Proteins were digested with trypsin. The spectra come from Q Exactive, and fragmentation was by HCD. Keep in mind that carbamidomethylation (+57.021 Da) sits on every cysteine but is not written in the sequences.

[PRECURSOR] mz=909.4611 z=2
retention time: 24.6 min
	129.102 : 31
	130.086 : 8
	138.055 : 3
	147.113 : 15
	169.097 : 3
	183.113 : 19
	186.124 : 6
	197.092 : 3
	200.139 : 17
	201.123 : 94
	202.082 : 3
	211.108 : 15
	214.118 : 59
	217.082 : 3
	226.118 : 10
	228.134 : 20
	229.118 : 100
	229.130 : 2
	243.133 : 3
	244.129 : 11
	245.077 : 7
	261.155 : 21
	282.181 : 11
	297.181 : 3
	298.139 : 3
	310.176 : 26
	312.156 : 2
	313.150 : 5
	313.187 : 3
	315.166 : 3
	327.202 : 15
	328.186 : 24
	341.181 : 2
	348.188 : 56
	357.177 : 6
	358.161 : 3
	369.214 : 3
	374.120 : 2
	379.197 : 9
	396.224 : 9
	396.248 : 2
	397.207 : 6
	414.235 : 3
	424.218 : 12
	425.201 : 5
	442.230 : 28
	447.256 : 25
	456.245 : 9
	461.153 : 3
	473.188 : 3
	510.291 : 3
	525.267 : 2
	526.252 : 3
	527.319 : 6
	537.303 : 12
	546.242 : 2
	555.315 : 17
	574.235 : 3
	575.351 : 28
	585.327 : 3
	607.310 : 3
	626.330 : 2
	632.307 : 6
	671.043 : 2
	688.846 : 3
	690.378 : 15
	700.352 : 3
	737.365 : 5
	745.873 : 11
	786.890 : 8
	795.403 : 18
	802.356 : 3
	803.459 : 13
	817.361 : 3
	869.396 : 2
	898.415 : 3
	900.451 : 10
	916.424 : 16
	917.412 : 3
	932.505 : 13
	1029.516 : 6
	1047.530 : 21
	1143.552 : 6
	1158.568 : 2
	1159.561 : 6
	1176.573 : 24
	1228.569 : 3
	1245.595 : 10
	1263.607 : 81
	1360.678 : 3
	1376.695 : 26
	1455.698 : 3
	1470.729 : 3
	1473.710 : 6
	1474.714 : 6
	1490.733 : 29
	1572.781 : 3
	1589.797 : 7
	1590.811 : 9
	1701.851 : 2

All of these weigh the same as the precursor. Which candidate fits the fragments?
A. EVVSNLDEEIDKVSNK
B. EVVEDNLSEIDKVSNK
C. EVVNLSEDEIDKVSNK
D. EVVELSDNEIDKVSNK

The peptide is EVVNLSEDEIDKVSNK (C). How many b and y ions does each candidate match? 16 for A, 15 for B, 23 for C and 15 for D.

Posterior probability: 0.99
Annotation: y1-H2O = 129.10 | y1-NH3 = 130.09 | y1 = 147.11 | VN-CO internal = 186.12 | NL-CO internal = 200.14 | a2 = 201.12 | SN internal = 202.08 | b2-H2O = 211.11 | VN internal = 214.12 | SE internal = 217.08 | NL internal = 228.13 | b2 = 229.12 | EI internal = 243.13 | y2-NH3 = 244.13 | ED internal = 245.08 | y2 = 261.16 | b3-H2O = 310.18 | VVN internal = 313.19 | NLS internal = 315.17 | VNL internal = 327.20 | b3 = 328.19 | y3 = 348.19 | DEI internal = 358.16 | EDE internal = 374.12 | a4 = 414.24 | b4-H2O = 424.22 | b4-NH3 = 425.20 | b4 = 442.23 | y4 = 447.26 | SEDE internal = 461.15 | DEID internal = 473.19 | a5 = 527.32 | b5-H2O = 537.30 | b5 = 555.32 | y5 = 575.35 | y11²⁺ = 632.31 | y12²⁺ = 688.85 | y6 = 690.38 | y13²⁺ = 745.87 | y14-NH3²⁺ = 786.89 | y14²⁺ = 795.40 | y7 = 803.46 | b8-NH3 = 869.40 | parent-H2O²⁺ = 900.45 | y8 = 932.51 | y9-H2O = 1029.52 | y9 = 1047.53 | y10-H2O = 1158.57 | y10 = 1176.57 | y11-H2O = 1245.60 | y11 = 1263.61 | y12 = 1376.70 | b13 = 1470.73 | y13-NH3 = 1473.71 | y13-NH3+i = 1474.71 | y13 = 1490.73 | y14-NH3 = 1572.78 | y14 = 1589.80 | y14+i = 1590.81